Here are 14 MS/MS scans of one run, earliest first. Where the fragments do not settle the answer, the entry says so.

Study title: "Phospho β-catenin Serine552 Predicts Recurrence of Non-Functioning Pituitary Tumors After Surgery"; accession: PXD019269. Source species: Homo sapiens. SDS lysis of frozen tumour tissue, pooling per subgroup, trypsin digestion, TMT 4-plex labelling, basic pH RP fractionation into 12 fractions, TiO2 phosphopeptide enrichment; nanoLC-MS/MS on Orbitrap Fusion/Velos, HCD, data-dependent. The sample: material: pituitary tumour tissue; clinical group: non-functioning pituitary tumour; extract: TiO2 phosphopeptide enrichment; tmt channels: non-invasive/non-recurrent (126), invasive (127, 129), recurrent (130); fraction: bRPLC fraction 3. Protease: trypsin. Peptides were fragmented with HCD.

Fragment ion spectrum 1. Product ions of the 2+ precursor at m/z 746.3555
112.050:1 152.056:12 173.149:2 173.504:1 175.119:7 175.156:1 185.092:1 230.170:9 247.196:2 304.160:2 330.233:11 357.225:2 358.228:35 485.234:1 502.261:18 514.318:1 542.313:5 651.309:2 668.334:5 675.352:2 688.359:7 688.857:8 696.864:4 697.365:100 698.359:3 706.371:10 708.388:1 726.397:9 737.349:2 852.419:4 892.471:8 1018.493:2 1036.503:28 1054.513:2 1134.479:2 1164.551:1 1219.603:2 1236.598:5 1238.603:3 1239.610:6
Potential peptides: {"[+229.1629]-QPSPSPS[+79.9663]PTER": "almost certain, 98%"}
Elemental formula: C57[13C]4H100N16[15N]O24P; Precursor error: -0.3 ppm; Source protein: Protein PML (PML, P29590); Precursor neutral mass: 1490.696 Da
Ion assignments: y1 (175.119); int. PS (185.092); intact tag (230.170); y2 (304.160); a1 (330.233); b1 (358.228); y4-NH3 (485.234); y4 (502.261); a3 (514.318); b3 (542.313); y6-H3PO4 (668.334); prec-H3PO4 2+ (697.365); b5-H2O (708.388); b5 (726.397); prec-H2O 2+ (737.349); y8-H3PO4 (852.419); b7-H3PO4 (892.471); y10-H3PO4 (1036.503); y10 (1134.479); b10-H3PO4 (1219.603)

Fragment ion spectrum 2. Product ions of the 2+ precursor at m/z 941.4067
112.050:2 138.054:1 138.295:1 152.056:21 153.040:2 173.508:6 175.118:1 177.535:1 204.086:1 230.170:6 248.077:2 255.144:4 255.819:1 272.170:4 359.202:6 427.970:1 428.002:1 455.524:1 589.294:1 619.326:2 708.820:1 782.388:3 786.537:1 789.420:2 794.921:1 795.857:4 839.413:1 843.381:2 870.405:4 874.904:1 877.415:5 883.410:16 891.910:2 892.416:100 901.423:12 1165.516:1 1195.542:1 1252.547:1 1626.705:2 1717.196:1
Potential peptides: {"[+229.1629]-GGSTSYGTGS[+79.9663]ETESPR": "more likely than not, 65%", "[+229.1629]-GGSTSYGT[+79.9663]GSETESPR": "less likely, 35%"}
Positional isomers that this scan does not fully resolve.
Source protein: Fibrinogen alpha chain (FGA, P02671); Precursor neutral mass: 1880.799 Da
Ion assignments, taking the likeliest candidate: y1 (175.118); intact tag (230.170); y2-NH3 (255.144); y2 (272.170); y3 (359.202); y5 (589.294); b5 (619.326); b6 (782.388); b7 (839.413); prec-H3PO4 2+ (892.416); y11-H3PO4 (1165.516); b11-H3PO4 (1195.542); y12-H3PO4 (1252.547)

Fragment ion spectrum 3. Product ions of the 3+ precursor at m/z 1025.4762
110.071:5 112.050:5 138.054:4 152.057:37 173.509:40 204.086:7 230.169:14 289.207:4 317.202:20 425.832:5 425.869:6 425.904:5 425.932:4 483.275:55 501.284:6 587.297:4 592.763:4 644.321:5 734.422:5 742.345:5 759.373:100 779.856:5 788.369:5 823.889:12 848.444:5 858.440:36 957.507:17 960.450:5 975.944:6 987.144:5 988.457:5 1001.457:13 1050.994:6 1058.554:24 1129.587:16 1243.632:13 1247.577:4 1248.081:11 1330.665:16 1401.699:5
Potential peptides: {"[+229.1629]-SPS[+79.9663]PGPNHTSNSSNASNATVVPQNSSAR": "more likely than not, 80%"}
Precursor neutral mass: 3073.407 Da
Ion assignments: immonium H (110.071); intact tag (230.169); a1 (289.207); b1 (317.202); b3-H3PO4 (483.275); b10-H3PO4 2+ (587.297); b9 2+ (592.763); y7-NH3 (742.345); y7 (759.373); b14-H3PO4 2+ (788.369); b15-H3PO4 2+ (823.889); b7-H3PO4 (848.444); y8 (858.440); y9 (957.507); y10 (1058.554); y11 (1129.587); y12 (1243.632); y25 2+ (1247.577); y25 2+ isotope (1248.081); y13 (1330.665); y14 (1401.699)

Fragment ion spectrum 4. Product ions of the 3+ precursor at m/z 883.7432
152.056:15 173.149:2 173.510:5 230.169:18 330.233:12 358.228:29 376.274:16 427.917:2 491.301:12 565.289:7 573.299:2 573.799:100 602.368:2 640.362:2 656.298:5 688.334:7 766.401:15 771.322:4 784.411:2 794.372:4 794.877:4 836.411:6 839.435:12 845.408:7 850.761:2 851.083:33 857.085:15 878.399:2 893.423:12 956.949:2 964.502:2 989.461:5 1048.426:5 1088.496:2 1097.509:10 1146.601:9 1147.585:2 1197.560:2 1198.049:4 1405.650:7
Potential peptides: {"[+229.1629]-QPGQGS[+79.9663]PTPDNDPGRETDDK[+229.1629]": "more likely than not, 80%", "[+229.1629]-QPGQGSPT[+79.9663]PDNDPGRETDDK[+229.1629]": "less likely, 10%"}
Positional isomers that this scan does not fully resolve.
Source protein: Zinc finger CCCH domain-containing protein 6 (ZC3H6, P61129); Precursor neutral mass: 2648.208 Da
Ion assignments, taking the likeliest candidate: intact tag (230.169); a1 (330.233); b1 (358.228); y1 (376.274); y2 (491.301); y8-NH3 2+ (565.289); y8 2+ (573.799); b4 (640.362); int. PGRETD (656.298); y10 2+ (688.334); b6-H3PO4 (766.401); y12 2+ (794.372); y12 2+ isotope (794.877); y5 (836.411); prec-H3PO4 3+ (851.083); y14 2+ (893.423); b8-H3PO4 (964.502); b19-H3PO4 2+ (1088.496); y19-H3PO4 2+ (1097.509); y8 (1146.601); b12-H3PO4 (1405.650)

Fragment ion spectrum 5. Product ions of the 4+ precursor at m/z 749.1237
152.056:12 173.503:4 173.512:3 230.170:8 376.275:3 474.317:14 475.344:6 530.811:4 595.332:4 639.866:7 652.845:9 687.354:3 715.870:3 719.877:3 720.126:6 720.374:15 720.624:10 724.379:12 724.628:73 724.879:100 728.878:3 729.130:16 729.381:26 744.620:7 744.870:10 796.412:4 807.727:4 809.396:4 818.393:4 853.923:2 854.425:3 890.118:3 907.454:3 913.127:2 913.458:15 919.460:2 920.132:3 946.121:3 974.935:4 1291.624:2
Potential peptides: {"[+229.1629]-SGK[+229.1629]NSQEDS[+79.9663]EDSEDK[+229.1629]DVK[+229.1629]": "highly likely, 90%"}
Elemental formula: C109[13C]16H206N27[15N]4O50P; Precursor error: -1.0 ppm; Source protein: Nuclear ubiquitous casein and cyclin-dependent kinase substrate 1 (NUCKS1, Q9H1E3); Precursor neutral mass: 2992.466 Da
Ion assignments: intact tag (230.170); y1 (376.275); y4 2+ (474.317); y2 (475.344); b6 2+ (530.811); b7 2+ (595.332); y7 2+ (639.866); b8 2+ (652.845); b9-H3PO4 2+ (687.354); prec-H3PO4 4+ (724.628); prec-H3PO4 4+ isotope (724.879); prec-H2O 4+ (744.620); prec-NH3 4+ (744.870); y10-H3PO4 2+ (796.412); b11-H3PO4 2+ (809.396); y11-H3PO4 2+ (853.923); y11-H3PO4 2+ isotope (854.425); b14-H3PO4 2+ (974.935)

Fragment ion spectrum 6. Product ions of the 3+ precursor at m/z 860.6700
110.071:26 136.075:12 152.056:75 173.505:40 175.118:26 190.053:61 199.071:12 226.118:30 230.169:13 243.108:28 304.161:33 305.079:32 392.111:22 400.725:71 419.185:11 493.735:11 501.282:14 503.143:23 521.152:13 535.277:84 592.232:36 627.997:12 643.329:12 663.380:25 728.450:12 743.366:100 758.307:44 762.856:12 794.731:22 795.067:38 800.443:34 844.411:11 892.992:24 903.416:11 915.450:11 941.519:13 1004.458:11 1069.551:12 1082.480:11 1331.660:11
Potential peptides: {"[+42.0106]-M[+15.9949]DSEYYSGDQSDDGGATPVQDER": "highly likely, 90%"}
Elemental formula: C103H150N28O48S; Precursor error: +0.1 ppm; Source protein: Protein IWS1 homolog (IWS1, Q96ST2); Precursor neutral mass: 2578.988 Da
Ion assignments: immonium Y (136.075); y1 (175.118); b1 (190.053); y2 (304.161); b2 (305.079); b3 (392.111); y3 (419.185); b4-H2O (503.143); b4 (521.152); y6 (743.366); y7 (844.411); y8 (915.450)

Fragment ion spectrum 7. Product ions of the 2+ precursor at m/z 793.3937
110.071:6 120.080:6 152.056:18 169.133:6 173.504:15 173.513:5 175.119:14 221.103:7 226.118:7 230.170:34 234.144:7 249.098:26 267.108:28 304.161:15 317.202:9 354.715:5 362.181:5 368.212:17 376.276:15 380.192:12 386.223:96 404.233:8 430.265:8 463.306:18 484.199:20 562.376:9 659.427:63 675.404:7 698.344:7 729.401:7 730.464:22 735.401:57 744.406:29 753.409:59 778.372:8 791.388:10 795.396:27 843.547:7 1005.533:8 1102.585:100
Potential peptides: {"[+229.1629]-SS[+79.9663]PPLPPPAEER": "almost certain, 99%"}
Elemental formula: C64[13C]4H110N16[15N]O24P; Precursor error: -1.5 ppm; Source protein: Protein capicua homolog (CIC, Q96RK0); Precursor neutral mass: 1584.773 Da
Ion assignments: y1 (175.119); intact tag (230.170); y2 (304.161); b1 (317.202); b2-H3PO4 (386.223); b2 (484.199); y6 (698.344); prec-H3PO4 2+ (744.406); y7-NH3 (778.372); b5 (791.388); y7 (795.396); y9 (1005.533); y10 (1102.585)

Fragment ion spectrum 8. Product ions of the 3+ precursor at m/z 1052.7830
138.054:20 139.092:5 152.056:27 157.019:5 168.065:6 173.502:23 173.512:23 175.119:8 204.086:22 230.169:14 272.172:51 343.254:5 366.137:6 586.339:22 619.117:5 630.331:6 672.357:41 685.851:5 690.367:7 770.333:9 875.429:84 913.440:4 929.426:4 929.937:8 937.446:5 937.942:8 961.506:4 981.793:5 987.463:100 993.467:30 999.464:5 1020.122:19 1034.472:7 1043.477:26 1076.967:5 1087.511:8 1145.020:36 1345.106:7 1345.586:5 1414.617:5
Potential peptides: {"[+229.1629]-LQDSSDPDTGSEEEGSSRLS[+79.9663]PPHS[+79.9663]PR": "more likely than not, 70%", "[+229.1629]-LQDSSDPDTGS[+79.9663]EEEGSSRLSPPHS[+79.9663]PR": "less likely, 10%", "[+229.1629]-LQDSSDPDT[+79.9663]GSEEEGSSRLSPPHS[+79.9663]PR": "less likely, 5%"}
Positional isomers that this scan does not fully resolve.
Source protein: Rho guanine nucleotide exchange factor 2 (ARHGEF2, Q92974); Precursor neutral mass: 3155.327 Da
Ion assignments, taking the likeliest candidate: y1 (175.119); intact tag (230.169); y2 (272.172); b1 (343.254); b3 (586.339); y6-H3PO4 (672.357); y6 (770.333); b6 (875.429); prec-H3PO4 3+ (1020.122); b8 (1087.511); b20-H3PO4 2+ (1145.020)

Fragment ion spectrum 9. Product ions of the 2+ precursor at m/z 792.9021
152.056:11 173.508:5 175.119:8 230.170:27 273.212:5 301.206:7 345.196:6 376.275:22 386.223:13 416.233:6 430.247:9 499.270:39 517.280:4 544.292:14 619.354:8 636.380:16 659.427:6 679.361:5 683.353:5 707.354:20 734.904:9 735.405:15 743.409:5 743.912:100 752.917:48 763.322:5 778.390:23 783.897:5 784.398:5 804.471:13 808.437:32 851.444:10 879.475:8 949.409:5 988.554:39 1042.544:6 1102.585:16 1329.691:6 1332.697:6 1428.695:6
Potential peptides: {"[+229.1629]-AES[+79.9663]PSPAPPPGLR": "almost certain, 99%"}
Elemental formula: C64[13C]4H111N17[15N]O23P; Precursor error: -1.0 ppm; Source protein: Spindlin interactor and repressor of chromatin-binding protein (SPINDOC, Q9BUA3); Precursor neutral mass: 1583.790 Da
Ion assignments: y1 (175.119); intact tag (230.170); a1 (273.212); b1 (301.206); b2 (430.247); b3-H3PO4 (499.270); y6-NH3 (619.354); y6 (636.380); b5-H3PO4 (683.353); prec-H3PO4 2+ (743.912); b5-H2O (763.322); prec-H2O 2+ (783.897); prec-H2O 2+ isotope (784.398); y8 (804.471); b7-H3PO4 (851.444); y10 (988.554)

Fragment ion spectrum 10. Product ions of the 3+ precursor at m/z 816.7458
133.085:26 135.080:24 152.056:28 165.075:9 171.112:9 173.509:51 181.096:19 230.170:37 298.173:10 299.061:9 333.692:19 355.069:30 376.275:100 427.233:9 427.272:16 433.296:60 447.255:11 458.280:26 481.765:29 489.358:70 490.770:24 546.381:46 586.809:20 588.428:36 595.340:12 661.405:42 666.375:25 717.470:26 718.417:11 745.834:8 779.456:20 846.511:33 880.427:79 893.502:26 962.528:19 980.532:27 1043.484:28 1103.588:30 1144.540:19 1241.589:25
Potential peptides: {"[+229.1629]-LDHALNSPTS[+79.9663]PC[+57.0215]EEVIK[+229.1629]": "highly likely, 90%"}
Elemental formula: C97[13C]8H173N24[15N]2O36PS; Precursor error: -0.7 ppm; Source protein: Phytanoyl-CoA hydroxylase-interacting protein-like (PHYHIPL, Q96FC7); Precursor neutral mass: 2447.216 Da
Ion assignments: intact tag (230.170); b3 2+ (298.173); b4 2+ (333.692); y1 (376.275); b6 2+ (447.255); b2 (458.280); b7-H2O 2+ (481.765); y2 (489.358); b7 2+ (490.770); y8-H3PO4 2+ (586.809); y3 (588.428); b3 (595.340); b4 (666.375); y4 (717.470); b5 (779.456); y5 (846.511); b6 (893.502); b7-H2O (962.528); b7 (980.532); y7 (1103.588)

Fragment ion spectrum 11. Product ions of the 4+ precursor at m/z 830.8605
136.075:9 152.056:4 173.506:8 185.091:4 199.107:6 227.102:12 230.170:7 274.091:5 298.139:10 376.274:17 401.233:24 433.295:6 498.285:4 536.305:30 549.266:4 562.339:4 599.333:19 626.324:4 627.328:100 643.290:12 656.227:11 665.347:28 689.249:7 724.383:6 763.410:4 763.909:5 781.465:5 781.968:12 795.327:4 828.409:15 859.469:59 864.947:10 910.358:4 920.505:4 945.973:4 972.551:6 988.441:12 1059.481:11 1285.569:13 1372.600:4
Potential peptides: {"[+229.1629]-GNPEPPVS[+79.9663]GEMDDNSLSPEAC[+57.0215]YEC[+57.0215]K[+229.1629]": "about even, 45%", "[+229.1629]-GNPEPPVSGEMDDNS[+79.9663]LSPEAC[+57.0215]YEC[+57.0215]K[+229.1629]": "less likely, 35%", "[+229.1629]-GNPEPPVSGEMDDNSLS[+79.9663]PEAC[+57.0215]YEC[+57.0215]K[+229.1629]": "less likely, 15%"}
Positional isomers that this scan does not fully resolve.
Source protein: Fibrillin-1 (FBN1, P35555); Precursor neutral mass: 3319.413 Da
Ion assignments, taking the likeliest candidate: immonium Y (136.075); int. SP (185.091); int. PE-CO (199.107); int. PE (227.102); intact tag (230.170); int. PEA (298.139); y1 (376.274); b2 (401.233); b3 (498.285); y2 (536.305); a4 (599.333); b4 (627.328); y8 2+ (643.290); y3 (665.347); b5 (724.383); y4 (828.409); b7 (920.505); y5 (988.441); y6 (1059.481); y8 (1285.569); y9 (1372.600)

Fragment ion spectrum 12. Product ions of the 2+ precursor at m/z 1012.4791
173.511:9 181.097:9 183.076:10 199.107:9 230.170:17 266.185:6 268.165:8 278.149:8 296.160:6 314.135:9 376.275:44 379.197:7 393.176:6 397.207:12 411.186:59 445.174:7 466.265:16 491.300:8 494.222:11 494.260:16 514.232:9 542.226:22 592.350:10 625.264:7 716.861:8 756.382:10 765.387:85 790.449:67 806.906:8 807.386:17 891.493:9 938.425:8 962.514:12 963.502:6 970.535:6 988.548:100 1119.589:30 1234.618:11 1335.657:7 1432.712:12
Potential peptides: {"[+42.0106]-S[+79.9663]ALTPPTDMPTPTTDK[+229.1629]": "more likely than not, 65%", "[+42.0106]-SALT[+79.9663]PPTDMPTPTTDK[+229.1629]": "less likely, 35%"}
Positional isomers that this scan does not fully resolve.
Source protein: Protein RUFY3 (RUFY3, Q7L099); Precursor neutral mass: 2022.944 Da
Ion assignments, taking the likeliest candidate: int. TP-H2O (181.097); b2-H3PO4 (183.076); int. TP (199.107); intact tag (230.170); b3-H3PO4 (296.160); int. PTD (314.135); y1 (376.275); b4-H3PO4 (397.207); int. PPTD (411.186); int. PTDM (445.174); y2 (491.300); b5-H3PO4 (494.260); int. PPTDM (542.226); y3 (592.350); y11 2+ (716.861); y12-H2O 2+ (756.382); y12 2+ (765.387); y5 (790.449); y13-H2O 2+ (806.906); b8-H3PO4 (807.386); y6 (891.493); b9-H3PO4 (938.425); y7-H2O (970.535); y7 (988.548); y8 (1119.589); y9 (1234.618); y10 (1335.657); y11 (1432.712)

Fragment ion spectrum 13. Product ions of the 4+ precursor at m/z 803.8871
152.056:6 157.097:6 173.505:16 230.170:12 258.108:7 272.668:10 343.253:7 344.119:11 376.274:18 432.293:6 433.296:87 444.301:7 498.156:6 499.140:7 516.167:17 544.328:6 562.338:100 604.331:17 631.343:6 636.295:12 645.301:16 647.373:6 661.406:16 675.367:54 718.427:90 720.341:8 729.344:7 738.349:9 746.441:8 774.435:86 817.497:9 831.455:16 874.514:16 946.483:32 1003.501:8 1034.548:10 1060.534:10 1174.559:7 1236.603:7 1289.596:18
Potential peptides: {"[+229.1629]-LTC[+57.0215]AVGDGGNDVSMIQESDC[+57.0215]GVGVEGK[+229.1629]": "almost certain, 99%"}
Elemental formula: C125[13C]8H220N34[15N]2O49S3; Precursor error: -0.3 ppm; Source protein: Probable phospholipid-transporting ATPase IIA (ATP9A, O75110); Precursor neutral mass: 3211.519 Da
Ion assignments: int. VG (157.097); intact tag (230.170); int. QE (258.108); y3-H2O 2+ (272.668); b1 (343.253); int. DGGN (344.119); y1 (376.274); y2 (433.296); b2 (444.301); y3-H2O (544.328); y3 (562.338); b3 (604.331); a4 (647.373); y4 (661.406); b4 (675.367); y5 (718.427); y12-H2O 2+ (738.349); a5 (746.441); b5 (774.435); y6 (817.497); b6 (831.455); y7 (874.514); b7 (946.483); b8 (1003.501); y8 (1034.548); b9 (1060.534); b10 (1174.559); y10 (1236.603); b11 (1289.596)

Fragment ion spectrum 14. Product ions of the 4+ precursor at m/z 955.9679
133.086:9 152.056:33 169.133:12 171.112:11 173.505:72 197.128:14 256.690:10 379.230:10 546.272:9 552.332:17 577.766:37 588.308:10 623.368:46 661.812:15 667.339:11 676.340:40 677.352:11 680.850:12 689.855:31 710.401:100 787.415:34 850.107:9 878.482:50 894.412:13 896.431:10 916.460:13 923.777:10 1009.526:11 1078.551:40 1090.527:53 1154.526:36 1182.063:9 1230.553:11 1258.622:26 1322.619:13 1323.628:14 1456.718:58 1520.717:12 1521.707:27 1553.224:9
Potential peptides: {"[+229.1629]-GPPAASPAMS[+79.9663]PTTPVVTGATSLPTPAPYAM[+15.9949]PEFQR": "highly likely, 85%"}
Elemental formula: C164[13C]4H264N40[15N]O54PS2; Precursor error: -0.8 ppm; Source protein: AMP deaminase 3 (AMPD3, Q01432); Precursor neutral mass: 3819.842 Da
Ion assignments: int. PV-CO (169.133); int. PV (197.128); b4 (552.332); y9 2+ (577.766); b5 (623.368); y11 2+ (661.812); y5 (676.340); b6 (710.401); b8 (878.482); y7 (894.412); b9 (1009.526); b10-H3PO4 (1078.551); y9-CH4SO (1090.527); y9 (1154.526); y11-CH4SO (1258.622); y11 (1322.619); y11 isotope (1323.628); y13-CH4SO (1456.718); y13 (1520.717)